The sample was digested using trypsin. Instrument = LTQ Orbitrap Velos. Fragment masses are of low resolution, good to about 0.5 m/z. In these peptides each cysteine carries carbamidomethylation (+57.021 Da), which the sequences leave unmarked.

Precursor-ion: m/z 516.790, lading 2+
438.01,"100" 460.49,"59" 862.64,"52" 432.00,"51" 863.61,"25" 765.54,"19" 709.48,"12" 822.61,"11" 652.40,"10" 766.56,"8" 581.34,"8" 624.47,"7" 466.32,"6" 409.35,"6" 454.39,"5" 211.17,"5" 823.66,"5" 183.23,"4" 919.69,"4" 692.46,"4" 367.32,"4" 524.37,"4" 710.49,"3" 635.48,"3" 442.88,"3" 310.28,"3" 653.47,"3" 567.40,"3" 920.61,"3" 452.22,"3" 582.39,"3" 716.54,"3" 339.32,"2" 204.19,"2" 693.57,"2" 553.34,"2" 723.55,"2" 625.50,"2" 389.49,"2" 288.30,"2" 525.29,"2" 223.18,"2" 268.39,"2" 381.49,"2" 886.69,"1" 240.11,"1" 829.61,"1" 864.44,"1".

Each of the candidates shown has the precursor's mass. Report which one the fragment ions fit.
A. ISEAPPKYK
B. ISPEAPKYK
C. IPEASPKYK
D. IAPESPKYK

Choice C (IPEASPKYK). b and y ion matches: 7 for A, 7 for B, 10 for C and 7 for D.

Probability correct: 98%
Fragment matches: {"183.23": "a2", "211.17": "b2", "310.28": "y2", "438.01": "y3", "460.49": "y8 2+", "567.40": "a6", "723.55": "b7", "822.61": "y7", "823.66": "y7 13C", "919.69": "y8", "920.61": "y8 13C"}